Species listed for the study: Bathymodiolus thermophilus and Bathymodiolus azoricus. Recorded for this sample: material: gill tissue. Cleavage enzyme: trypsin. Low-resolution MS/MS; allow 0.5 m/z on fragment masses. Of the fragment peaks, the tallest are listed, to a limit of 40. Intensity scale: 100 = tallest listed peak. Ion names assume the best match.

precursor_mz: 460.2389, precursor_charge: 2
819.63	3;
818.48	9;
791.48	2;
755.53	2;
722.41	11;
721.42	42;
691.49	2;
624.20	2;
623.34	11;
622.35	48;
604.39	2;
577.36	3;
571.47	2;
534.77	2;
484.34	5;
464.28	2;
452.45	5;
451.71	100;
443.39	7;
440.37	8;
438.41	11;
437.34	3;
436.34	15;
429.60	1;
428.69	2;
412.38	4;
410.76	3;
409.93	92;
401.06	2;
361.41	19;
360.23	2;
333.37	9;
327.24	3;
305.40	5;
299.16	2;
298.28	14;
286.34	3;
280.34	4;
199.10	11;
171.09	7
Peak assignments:
ion	m/z
y3	305.40
y4	436.34
y5	622.35
y6	721.42
y6(2+)	361.41
y7	818.48
y7(2+)	409.93
b2	199.10
b3	298.28
b4	484.34
y5-H2O	604.39
b3-H2O	280.34
a2	171.09
prec-H2O(2+)	451.71
y4 13C	437.34
y5 13C	623.34
y6 13C	722.41
y7 13C	819.63
Possible identities:
  TPVWMSAK (very high)
Chemical formula: C42H66N10O11S
Monoisotopic mass: 918.4633 Da
Error: -0.1 ppm
Share of listed intensity explained: 84%
Bond coverage: 5 of 7
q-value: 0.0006
Precursor neutral mass: 918.463 Da